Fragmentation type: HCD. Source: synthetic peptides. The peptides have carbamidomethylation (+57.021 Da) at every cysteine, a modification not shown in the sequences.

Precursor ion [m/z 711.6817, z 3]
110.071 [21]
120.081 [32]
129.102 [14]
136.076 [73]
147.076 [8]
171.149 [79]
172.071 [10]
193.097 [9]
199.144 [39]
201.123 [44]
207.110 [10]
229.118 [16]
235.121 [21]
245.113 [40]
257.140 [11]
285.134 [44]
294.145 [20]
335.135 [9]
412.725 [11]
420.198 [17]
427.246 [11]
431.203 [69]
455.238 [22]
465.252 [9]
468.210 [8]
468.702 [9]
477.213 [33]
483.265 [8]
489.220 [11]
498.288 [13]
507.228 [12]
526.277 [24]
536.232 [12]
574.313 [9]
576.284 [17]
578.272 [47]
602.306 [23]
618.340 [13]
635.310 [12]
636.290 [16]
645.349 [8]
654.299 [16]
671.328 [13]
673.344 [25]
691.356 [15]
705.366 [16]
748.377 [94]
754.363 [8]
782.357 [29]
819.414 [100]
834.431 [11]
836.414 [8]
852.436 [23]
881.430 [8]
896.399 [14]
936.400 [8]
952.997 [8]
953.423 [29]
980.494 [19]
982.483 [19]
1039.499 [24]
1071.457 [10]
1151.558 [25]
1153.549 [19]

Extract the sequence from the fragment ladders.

The neutral mass is 2132.023 Da for the 3+ precursor at m/z 711.6817.

Here is the y series, read from the C-terminus and starting from water plus a proton (19.018):
y1 147.076: +128.058 = Q
y2 294.145: +147.069 = F
y3 431.203: +137.058 = H
y4 578.272: +147.069 = F
y5 691.356: +113.084 = L/I
y6 748.377: +57.021 = G
y7 819.414: +71.037 = A
y8 982.483: +163.069 = Y
y9 1039.499: +57.016 = G
y10 1153.549: +114.050 = N
Going from the last y ion to the whole peptide (MH+): 979.48 = residues left unassigned

b series (read from the N-terminus; start 1.007, a proton):
b2 199.144: +198.137 = a gap consistent with V + V
b? 618.340: +419.196 = residues left unassigned
b? 705.366: +87.026 = S
b? 852.436: +147.070 = F
b? 980.494: +128.058 = Q
b? 1151.558: +171.064 = a gap, perhaps G + N

These singly charged ions give only part of the sequence: (198.137 Da)(419.196 Da)SFQNGYAGLFHFQ. Any L could be I.

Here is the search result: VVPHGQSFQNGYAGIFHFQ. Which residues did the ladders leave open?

- VV: calculated 198.137, observed 198.137
- PHGQ: calculated 419.192, observed 419.196
Calculated mass 2132.023 Da; observed 2132.023 Da.

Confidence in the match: 99%
Annotated peaks:
- imm(H), 110.07
- imm(F), 120.08
- imm(Y), 136.08
- y(1), 147.08
- a(2), 171.15
- internal NG, 172.07
- b(2), 199.14
- internal PH, 235.12
- internal FH-CO, 257.14
- internal FH, 285.13
- y(2), 294.15
- internal NGY, 335.14
- internal PHGQ, 420.20
- y(3), 431.20
- internal GIFH, 455.24
- internal PHGQS, 507.23
- b(11)^2, 576.28
- y(4), 578.27
- b(6), 618.34
- internal PHGQSF, 654.30
- y(5), 691.36
- b(7), 705.37
- y(6), 748.38
- y(7), 819.41
- b(8)-H2O, 834.43
- b(8), 852.44
- b(9), 980.49
- y(8), 982.48
- y(9), 1039.50
- b(11), 1151.56
- y(10), 1153.55